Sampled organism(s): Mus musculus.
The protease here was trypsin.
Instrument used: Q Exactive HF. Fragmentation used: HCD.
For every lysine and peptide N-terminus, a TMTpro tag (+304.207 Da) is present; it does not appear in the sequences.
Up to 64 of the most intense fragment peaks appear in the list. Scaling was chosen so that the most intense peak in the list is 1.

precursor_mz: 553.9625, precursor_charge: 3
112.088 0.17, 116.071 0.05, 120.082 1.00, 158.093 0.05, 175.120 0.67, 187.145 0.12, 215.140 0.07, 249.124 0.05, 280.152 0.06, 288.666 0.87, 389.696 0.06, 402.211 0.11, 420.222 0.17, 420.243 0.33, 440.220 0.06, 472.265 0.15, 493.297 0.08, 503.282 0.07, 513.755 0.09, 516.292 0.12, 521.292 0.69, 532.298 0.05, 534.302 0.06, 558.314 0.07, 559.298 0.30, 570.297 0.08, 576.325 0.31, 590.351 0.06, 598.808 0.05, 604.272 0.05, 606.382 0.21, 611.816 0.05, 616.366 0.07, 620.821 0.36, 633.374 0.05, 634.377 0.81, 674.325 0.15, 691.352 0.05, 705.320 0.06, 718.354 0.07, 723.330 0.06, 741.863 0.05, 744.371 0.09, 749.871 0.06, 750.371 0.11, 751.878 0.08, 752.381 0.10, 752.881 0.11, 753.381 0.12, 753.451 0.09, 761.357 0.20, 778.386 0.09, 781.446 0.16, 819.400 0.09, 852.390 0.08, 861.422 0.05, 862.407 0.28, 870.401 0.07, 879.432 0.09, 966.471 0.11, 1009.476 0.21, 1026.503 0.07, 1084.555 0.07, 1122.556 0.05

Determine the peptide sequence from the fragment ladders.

The neutral mass calculated from the precursor m/z 553.9625 and charge 3+ is 1658.866 Da.

y-ion series, C-terminus onward, starting at 19.018 (water plus a proton):
y1 175.120: +156.102 = R
y ion 576.325: +401.205 = a gap, not read here
y ion 691.352: +115.027 = D
y ion 778.386: +87.034 = S
y ion 879.432: +101.046 = T
y ion 1026.503: +147.071 = F
Whole peptide (MH+) minus the last y ion: 633.37 = a gap, not read here

Take a proton (1.007) as the start and read the b series from the N-terminus:
b1 420.243: +419.236 = D with the terminal +304.21
b2 521.292: +101.049 = T
b3 634.377: +113.085 = L/I
b4 781.446: +147.069 = F
b ion 1084.555: +303.109 = a gap, not read here

Putting the steps together: DTLFTSD[gap 401.205]R. This is not a full sequence. Any L could be I.

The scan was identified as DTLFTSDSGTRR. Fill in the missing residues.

- SGTR: calculated 401.202, observed 401.205
The whole peptide comes to 1658.855 Da, against 1658.866 measured.

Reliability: 99%
Peak labels:
R-NH3 immonium: 112.09
F immonium: 120.08
y1-NH3: 158.09
y1: 175.12
TL-CO internal: 187.15
TL internal: 215.14
FT internal: 249.12
y5-NH3^2+: 280.15
y5^2+: 288.67
y7^2+: 389.70
SGTR internal: 402.21
b1: 420.24
y8^2+: 440.22
y4-NH3: 472.27
a2: 493.30
b2-H2O: 503.28
y9^2+: 513.76
b2: 521.29
y5-H2O: 558.31
y5-NH3: 559.30
y10^2+: 570.30
y5: 576.33
a3: 606.38
y11-H2O^2+: 611.82
b3-H2O: 616.37
y11^2+: 620.82
b3: 634.38
y6-NH3: 674.33
y6: 691.35
a4: 753.45
y7-NH3: 761.36
y7: 778.39
b4: 781.45
y8-H2O: 861.42
y8-NH3: 862.41
y8: 879.43
y9-NH3: 1009.48
y9: 1026.50
b7: 1084.56
y10-NH3: 1122.56